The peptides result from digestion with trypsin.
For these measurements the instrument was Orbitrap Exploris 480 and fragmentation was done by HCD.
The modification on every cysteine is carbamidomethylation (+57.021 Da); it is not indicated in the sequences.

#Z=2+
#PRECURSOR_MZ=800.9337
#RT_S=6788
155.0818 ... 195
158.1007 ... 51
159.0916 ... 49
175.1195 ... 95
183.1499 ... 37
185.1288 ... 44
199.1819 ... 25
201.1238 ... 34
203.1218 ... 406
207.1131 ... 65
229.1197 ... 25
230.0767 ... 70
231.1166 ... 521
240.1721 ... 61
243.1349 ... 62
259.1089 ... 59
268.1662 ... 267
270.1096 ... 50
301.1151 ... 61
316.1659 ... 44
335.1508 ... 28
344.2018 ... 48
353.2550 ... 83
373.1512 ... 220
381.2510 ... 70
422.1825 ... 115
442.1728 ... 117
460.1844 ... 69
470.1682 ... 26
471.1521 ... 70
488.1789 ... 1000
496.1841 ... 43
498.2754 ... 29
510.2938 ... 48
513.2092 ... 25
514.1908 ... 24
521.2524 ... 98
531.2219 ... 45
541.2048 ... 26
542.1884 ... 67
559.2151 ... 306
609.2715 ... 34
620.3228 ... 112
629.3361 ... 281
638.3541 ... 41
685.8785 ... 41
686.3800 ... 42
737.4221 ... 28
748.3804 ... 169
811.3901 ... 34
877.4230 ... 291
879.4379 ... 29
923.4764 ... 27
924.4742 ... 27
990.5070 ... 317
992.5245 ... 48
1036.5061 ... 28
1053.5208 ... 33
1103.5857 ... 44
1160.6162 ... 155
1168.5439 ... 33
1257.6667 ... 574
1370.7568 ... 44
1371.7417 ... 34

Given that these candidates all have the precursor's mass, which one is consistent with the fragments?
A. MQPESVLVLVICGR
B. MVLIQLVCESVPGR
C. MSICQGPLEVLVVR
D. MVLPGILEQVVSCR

D, MVLPGILEQVVSCR. Matched fragment ions of the b and y series: 1 for A, 7 for B, 1 for C and 17 for D.

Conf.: confident, 99%
Ions assigned: y1 = 175.1195, y2 = 335.1508, y3 = 422.1825, y4 = 521.2524, y5 = 620.3228, y6 = 748.3804, y7 = 877.4230, y8 = 990.5070, y9 = 1103.5857, y10 = 1160.6162, y11 = 1257.6667, y11(2+) = 629.3361, y12 = 1370.7568, y12(2+) = 685.8785, b2 = 231.1166, b3 = 344.2018, b5 = 498.2754, a2 = 203.1218, internal PG = 155.0818, internal LE = 243.1349, internal LPG = 268.1662, internal LPGI = 381.2510, internal PGILE = 510.2938, internal PGILEQ = 638.3541, y12(2+) 13C = 686.3800